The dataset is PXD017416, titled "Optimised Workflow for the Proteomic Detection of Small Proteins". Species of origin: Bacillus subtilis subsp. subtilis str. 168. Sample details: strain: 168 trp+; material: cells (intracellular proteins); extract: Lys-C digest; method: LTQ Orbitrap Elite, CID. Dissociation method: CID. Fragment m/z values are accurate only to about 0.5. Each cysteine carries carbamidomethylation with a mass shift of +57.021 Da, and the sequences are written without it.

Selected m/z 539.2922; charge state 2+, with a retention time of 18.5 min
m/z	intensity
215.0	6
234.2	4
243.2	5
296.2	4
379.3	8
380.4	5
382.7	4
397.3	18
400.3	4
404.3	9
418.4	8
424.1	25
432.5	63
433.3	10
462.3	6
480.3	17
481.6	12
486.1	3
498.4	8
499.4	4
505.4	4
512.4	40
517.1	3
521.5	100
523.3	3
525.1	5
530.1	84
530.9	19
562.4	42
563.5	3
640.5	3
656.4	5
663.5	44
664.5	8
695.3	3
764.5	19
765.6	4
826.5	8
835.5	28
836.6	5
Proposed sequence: EIATTGTGLSK (prob. 0.99)
Modified residues: none
Molecular formula: C45H80N12O18
Precursor error: -1.4 ppm
Backbone bonds with an ion: 7 of 10
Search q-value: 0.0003
From protein: Uncharacterized protein YpzJ (ypzJ, C0H447)
Taxon: Bacillus subtilis
Measured neutral mass: 1076.570 Da
Order taken from the database: E1-I2, G8-L9, S10-K11
Interpreted peaks:
215.0	6	unknown
234.2	4	y2
243.2	5	b2
296.2	4	b3-H2O
379.3	8	unknown
380.4	5	unknown
382.7	4	y8^2
397.3	18	b4-H2O
400.3	4	unknown
404.3	9	y4
418.4	8	y9^2
424.1	25	unknown
432.5	63	unknown
433.3	10	unknown
462.3	6	unknown
480.3	17	unknown
481.6	12	unknown
486.1	3	unknown
498.4	8	b5-H2O
499.4	4	unknown
505.4	4	y5
512.4	40	unknown
517.1	3	unknown
521.5	100	unknown
523.3	3	unknown
525.1	5	unknown
530.1	84	p-H2O^2
530.9	19	unknown
562.4	42	y6
563.5	3	y6 M+1
640.5	3	unknown
656.4	5	b7-H2O
663.5	44	y7
664.5	8	y7 M+1
695.3	3	unknown
764.5	19	y8
765.6	4	y8 M+1
826.5	8	b9-H2O
835.5	28	y9
836.6	5	y9 M+1